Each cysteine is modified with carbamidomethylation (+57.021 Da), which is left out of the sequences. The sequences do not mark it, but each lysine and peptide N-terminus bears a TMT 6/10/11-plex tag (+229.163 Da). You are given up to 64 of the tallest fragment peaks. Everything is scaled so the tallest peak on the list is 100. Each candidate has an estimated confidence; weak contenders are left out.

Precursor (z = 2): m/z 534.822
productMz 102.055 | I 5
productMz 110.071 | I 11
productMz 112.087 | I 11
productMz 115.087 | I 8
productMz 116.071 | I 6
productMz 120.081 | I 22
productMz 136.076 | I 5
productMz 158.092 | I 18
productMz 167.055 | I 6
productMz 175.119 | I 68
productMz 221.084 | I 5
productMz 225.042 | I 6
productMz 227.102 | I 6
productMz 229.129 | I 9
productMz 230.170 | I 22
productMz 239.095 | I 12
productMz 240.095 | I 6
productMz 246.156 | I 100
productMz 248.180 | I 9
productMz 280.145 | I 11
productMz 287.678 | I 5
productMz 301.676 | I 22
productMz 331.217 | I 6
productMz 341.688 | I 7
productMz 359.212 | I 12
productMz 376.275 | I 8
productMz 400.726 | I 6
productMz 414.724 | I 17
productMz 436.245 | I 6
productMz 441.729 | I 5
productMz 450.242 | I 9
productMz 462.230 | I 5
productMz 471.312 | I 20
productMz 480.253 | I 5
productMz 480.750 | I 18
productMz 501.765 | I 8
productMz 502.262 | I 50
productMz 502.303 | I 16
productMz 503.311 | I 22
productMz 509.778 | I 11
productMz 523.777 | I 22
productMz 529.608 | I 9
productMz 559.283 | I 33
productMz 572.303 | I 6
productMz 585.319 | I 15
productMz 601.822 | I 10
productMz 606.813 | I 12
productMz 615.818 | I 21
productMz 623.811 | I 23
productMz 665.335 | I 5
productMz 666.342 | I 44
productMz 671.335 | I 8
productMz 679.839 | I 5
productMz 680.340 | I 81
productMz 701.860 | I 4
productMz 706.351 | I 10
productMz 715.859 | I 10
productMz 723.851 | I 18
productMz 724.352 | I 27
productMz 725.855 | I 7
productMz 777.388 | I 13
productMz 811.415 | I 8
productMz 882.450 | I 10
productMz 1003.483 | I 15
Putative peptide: TIIEAHR [0.80]
Annotation:
m/z 102.055: E immonium
m/z 110.071: H immonium
m/z 112.087: R-NH3 immonium
m/z 158.092: y1-NH3
m/z 175.119: y1
m/z 230.170: tag ion
m/z 331.217: b1
Further peaks fit a co-eluting peptide: ESRPEAFPSEAR [z=3] - y2 246.156, y4 462.230, y5 559.283, y6 706.351, y7 777.388, y9 1003.483

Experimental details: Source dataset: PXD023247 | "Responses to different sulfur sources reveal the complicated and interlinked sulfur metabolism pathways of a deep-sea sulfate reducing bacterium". Organism: Oceanidesulfovibrio marinus. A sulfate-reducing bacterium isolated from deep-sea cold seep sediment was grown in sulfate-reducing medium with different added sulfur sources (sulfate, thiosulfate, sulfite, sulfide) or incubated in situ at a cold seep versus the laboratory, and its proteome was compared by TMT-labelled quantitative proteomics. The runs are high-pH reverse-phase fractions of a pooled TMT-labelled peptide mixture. Recorded for this sample: run type: fraction series; strain: CS1; material: cells. Proteins were proteolysed with trypsin. Mass spectrometer: Q Exactive Plus. Fragmentation method: HCD.